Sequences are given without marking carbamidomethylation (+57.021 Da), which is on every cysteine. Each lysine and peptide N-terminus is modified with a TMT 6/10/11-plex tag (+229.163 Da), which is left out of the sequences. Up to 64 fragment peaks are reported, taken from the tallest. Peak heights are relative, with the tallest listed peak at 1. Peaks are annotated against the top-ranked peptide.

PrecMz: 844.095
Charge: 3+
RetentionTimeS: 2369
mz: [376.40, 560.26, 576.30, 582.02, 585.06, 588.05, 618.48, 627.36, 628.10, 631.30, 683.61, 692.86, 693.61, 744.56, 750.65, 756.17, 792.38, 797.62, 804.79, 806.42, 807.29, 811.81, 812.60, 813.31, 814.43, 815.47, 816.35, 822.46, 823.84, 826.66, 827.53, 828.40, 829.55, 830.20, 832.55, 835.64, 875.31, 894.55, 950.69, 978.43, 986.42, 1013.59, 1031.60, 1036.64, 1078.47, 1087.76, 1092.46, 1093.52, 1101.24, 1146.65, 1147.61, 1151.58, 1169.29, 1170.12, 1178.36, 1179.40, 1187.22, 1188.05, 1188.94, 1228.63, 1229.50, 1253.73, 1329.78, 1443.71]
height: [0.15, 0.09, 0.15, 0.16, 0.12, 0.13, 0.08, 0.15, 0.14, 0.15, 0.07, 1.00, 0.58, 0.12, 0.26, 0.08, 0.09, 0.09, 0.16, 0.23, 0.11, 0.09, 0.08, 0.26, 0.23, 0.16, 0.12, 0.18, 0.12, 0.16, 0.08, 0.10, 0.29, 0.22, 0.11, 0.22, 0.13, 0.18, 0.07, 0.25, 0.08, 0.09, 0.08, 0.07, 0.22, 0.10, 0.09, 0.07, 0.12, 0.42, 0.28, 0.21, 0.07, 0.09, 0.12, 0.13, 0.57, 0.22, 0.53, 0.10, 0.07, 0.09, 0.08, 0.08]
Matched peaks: no ion series assigned
Rank 1: unassigned
Measured neutral mass: 2529.263 Da

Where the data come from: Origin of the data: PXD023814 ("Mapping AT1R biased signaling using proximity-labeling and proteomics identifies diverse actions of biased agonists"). This one is from Homo sapiens. Recorded for this sample: material: cells (streptavidin-enriched proximity-labeled proteins); genotype: doxycycline-inducible AT1R-APEX overexpression; extract: biotin-streptavidin enrichment; method: TMT multiplexed labeling, Orbitrap. Cleaved with trypsin. MS2 fragmentation method: CID. Fragment masses are of low resolution, good to about 0.5 m/z.